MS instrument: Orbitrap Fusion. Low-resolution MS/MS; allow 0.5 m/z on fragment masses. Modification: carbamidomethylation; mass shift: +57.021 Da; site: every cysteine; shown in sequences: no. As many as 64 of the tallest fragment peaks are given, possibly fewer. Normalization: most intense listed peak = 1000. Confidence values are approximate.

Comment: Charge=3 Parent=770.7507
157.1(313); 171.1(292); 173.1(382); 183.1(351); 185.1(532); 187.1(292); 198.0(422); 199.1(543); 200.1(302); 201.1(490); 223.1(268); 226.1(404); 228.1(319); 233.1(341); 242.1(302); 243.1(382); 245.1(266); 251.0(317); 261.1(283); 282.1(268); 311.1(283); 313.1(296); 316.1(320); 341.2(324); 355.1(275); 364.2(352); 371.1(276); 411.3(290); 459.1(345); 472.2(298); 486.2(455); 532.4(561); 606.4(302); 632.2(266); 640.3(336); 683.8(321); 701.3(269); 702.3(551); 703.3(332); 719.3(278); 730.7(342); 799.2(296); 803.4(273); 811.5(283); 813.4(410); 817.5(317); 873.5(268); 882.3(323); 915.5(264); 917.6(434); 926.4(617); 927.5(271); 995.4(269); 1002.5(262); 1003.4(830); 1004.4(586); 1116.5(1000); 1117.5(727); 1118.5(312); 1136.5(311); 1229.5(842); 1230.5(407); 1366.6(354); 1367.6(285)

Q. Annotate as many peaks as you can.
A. 185.1 = y1 | 198.0 = b2-H2O | 282.1 = y2 | 311.1 = b3-H2O | 459.1 = b4-NH3 or y8++ | 486.2 = y4 | 683.8 = y12++ | 701.3 = b6-NH3 | 702.3 = y6 | 803.4 = a7 | 813.4 = b7-H2O | 817.5 = y7 | 926.4 = b8-H2O | 1003.4 = y9 | 1004.4 = y9 isotope | 1116.5 = y10 | 1117.5 = y10 isotope | 1229.5 = y11 | 1230.5 = y11 isotope | 1366.6 = y12 | 1367.6 = y12 isotope

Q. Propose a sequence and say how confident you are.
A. {"QSLFLELLHILSVDSEGFPR[Label:13C(6)15N(4)]": 0.99}